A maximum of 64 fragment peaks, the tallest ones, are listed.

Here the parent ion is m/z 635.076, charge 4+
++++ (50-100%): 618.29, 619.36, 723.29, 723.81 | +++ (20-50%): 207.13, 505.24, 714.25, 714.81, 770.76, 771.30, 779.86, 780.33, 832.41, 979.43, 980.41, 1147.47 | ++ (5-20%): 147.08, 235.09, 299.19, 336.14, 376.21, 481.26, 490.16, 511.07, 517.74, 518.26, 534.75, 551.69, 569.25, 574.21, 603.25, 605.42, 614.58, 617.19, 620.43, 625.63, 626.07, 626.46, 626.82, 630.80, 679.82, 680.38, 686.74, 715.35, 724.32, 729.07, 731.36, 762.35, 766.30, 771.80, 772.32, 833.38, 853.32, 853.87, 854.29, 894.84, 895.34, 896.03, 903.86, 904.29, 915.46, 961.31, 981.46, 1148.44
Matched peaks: 147.08 (y1 +K) | 376.21 (y4 +ATG) | 505.24 (y5 +E) | 618.29 (y6 +L) | 731.36 (y7 +I) | 832.41 (y8 +T) | 979.43 (y9 +M[+15.9949]) | 490.16 (y9^2) | 235.09 (b2 +SF) | 336.14 (b3 +T) | 517.74 (b9^2) | 1147.47 (b10 +I) | 574.21 (b10^2) | 679.82 (b12^2 +PN) | 723.29 (b13^2 +S) | 779.86 (b14^2 +I) | 853.32 (b15^2 +M[+15.9949]) | 903.86 (b16^2 +T) | 714.25 (b13-H2O^2) | 894.84 (b16-H2O^2) | 207.13 (a2) | 630.80 (precursor-H2O^4) | 619.36 (y6 iso1) | 833.38 (y8 iso1) | 980.41 (y9 iso1) | 1148.44 (b10 iso1)
Leading candidate: SFTPHQQAHIPNSIM[+15.9949]TILEATGK
Confidence: secure
Modified residues: oxidation on M15
Molecular formula: C111H177N31O35S
Calculated mass: 2536.2744 Da
Backbone bonds with an ion: 13 of 22
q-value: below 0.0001
From protein: Symplekin (Sympk, Q80X82)
Organism: Mus musculus
Measured neutral mass: 2536.275 Da
Order not fixed by the main ion series: S1-F2, P4-H9, P11-N12, A20-G22

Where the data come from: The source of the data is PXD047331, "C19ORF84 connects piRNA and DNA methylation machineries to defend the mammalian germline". The sample under study is from Mus musculus. Proteins were subjected to digestion with trypsin. Measured on Orbitrap Fusion Lumos (HCD). Fragment m/z values are accurate only to about 0.5.